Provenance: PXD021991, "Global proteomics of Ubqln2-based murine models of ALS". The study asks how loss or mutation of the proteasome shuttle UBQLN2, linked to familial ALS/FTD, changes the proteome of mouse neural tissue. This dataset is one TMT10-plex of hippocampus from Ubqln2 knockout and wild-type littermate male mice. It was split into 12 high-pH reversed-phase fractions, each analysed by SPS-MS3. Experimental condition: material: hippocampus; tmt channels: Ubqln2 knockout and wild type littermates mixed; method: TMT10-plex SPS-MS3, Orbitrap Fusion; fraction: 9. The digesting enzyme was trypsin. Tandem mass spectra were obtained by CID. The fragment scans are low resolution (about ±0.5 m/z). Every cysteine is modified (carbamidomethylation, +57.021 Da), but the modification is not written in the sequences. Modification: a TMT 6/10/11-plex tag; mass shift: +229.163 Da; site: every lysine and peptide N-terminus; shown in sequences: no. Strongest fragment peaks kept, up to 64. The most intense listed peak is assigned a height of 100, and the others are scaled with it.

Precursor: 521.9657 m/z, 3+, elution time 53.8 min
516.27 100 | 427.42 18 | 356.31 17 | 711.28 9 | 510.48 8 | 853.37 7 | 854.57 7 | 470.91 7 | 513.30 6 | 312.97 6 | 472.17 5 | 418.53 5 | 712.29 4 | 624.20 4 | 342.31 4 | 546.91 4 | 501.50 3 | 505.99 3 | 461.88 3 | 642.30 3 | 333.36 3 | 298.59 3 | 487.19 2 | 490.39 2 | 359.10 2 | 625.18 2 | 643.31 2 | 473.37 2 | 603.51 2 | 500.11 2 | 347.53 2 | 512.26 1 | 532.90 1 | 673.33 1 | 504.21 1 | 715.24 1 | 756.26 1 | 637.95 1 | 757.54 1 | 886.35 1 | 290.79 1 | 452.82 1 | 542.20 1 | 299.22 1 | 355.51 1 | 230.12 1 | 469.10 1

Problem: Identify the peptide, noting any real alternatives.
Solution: VGTHSPNGLLSPR (confidence 99%)

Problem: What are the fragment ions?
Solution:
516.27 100 precursor-H2O+++ | 427.42 18 y8++ | 356.31 17 b5++ | 711.28 9 b5 | 510.48 8 unassigned | 853.37 7 y8 | 854.57 7 unassigned | 470.91 7 y9++ | 513.30 6 unassigned | 312.97 6 unassigned | 472.17 5 y4 | 418.53 5 unassigned | 712.29 4 b5 M+1 | 624.20 4 b4 | 342.31 4 unassigned | 546.91 4 b9++ | 501.50 3 unassigned | 505.99 3 unassigned | 461.88 3 unassigned | 642.30 3 y6 | 333.36 3 unassigned | 298.59 3 unassigned | 487.19 2 b3 | 490.39 2 b8++ | 359.10 2 y3 | 625.18 2 b4 M+1 | 643.31 2 unassigned | 473.37 2 y4 M+1 | 603.51 2 unassigned | 500.11 2 unassigned | 347.53 2 unassigned | 512.26 1 unassigned | 532.90 1 unassigned | 673.33 1 unassigned | 504.21 1 unassigned | 715.24 1 unassigned | 756.26 1 unassigned | 637.95 1 unassigned | 757.54 1 unassigned | 886.35 1 unassigned | 290.79 1 unassigned | 452.82 1 unassigned | 542.20 1 unassigned | 299.22 1 unassigned | 355.51 1 unassigned | 230.12 1 unassigned | 469.10 1 unassigned

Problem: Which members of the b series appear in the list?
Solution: b3, b4, b5, b8 and b9.